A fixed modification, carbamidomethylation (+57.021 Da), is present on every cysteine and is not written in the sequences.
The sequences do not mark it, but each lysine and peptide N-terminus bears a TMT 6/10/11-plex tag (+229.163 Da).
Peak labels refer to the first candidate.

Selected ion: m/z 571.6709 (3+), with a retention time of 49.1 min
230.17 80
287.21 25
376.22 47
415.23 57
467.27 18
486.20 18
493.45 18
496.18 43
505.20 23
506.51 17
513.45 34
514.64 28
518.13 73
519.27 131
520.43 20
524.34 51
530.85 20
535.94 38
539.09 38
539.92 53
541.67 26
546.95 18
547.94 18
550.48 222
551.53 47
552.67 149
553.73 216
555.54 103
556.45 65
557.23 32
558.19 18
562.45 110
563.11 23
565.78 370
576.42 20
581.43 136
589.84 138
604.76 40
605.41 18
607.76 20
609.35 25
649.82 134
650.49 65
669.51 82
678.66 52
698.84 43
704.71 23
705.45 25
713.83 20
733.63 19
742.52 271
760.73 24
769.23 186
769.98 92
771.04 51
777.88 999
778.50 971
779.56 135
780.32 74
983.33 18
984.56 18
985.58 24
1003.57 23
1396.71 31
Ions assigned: y1+ +K 376.22 | y2+ +E 505.20 | y3+ +A 576.42 | y7++ 552.67 | y8++ +G 581.43 | y9++ +H 649.82 | b1+ +G 287.21 | b2+ +Q 415.23 | b4+ +HG 609.35 | b9++ 604.76 | b10++ +E 669.51 | prec-H2O+++ 565.78
Possible sequences:
#1 GQHGGGGKAEK | 99%
Chemical formula: C65[13C]12H128N19[15N]3O21; Calculated mass: 1711.9938 Da; Mass error: -1.7 ppm; Cleavages seen: 7 of 10; From protein: Poly [ADP-ribose] polymerase 1 (Parp1, P27008); Precursor neutral mass: 1711.991 Da; Order not fixed by the main ion series: G5-K8

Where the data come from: Origin (species): Rattus norvegicus. Protease: trypsin. Fragmentation was carried out by CID, with Orbitrap Fusion Lumos as the instrument. Fragment m/z values are accurate only to about 0.5.